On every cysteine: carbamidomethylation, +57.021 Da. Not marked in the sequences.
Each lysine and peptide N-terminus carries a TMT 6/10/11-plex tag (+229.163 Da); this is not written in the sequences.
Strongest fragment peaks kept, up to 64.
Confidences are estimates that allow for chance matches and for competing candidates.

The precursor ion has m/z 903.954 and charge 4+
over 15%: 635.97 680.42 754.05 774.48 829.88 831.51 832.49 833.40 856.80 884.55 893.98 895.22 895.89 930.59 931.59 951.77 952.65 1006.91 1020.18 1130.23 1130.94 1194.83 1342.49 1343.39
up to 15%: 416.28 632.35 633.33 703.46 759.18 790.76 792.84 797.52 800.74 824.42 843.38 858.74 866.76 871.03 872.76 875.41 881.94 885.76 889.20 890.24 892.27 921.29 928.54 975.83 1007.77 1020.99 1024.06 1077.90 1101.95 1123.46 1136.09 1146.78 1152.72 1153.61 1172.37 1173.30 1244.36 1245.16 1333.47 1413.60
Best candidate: SIMAAAGVPVVEGYHGEDQSDQCLKEHAR, firm
Modified residues: only the fixed ones | Elemental formula: C148[13C]8H248N42[15N]2O50S2 | Calculated mass: 3611.7866 Da | Bonds covered: 16 of 28 | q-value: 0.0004
Peak identities:
632.35 b4
635.97 y8 2+
703.46 b5
754.05 y17 3+
774.48 b6
790.76 y18-H2O 3+
829.88 y19 3+
831.51 b7
832.49 b7 13C
858.74 y12 2+
895.22 y21 3+
930.59 b8
931.59 b8 13C
951.77 y14 2+
1006.91 b18 2+
1020.18 y15 2+
1077.90 b26 3+
1101.95 y16 2+
1123.46 b27 3+
1130.23 y17 2+
1172.37 b21 2+
1194.83 y18 2+
1244.36 y19 2+
1342.49 y21 2+

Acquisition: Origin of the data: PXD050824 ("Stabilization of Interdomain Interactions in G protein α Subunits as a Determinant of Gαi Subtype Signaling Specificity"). Sampled organism(s): Homo sapiens. The protein sample was treated with trypsin for digestion. For these measurements the instrument was Orbitrap Fusion and fragmentation was done by CID. Fragment tolerance: 0.5 m/z.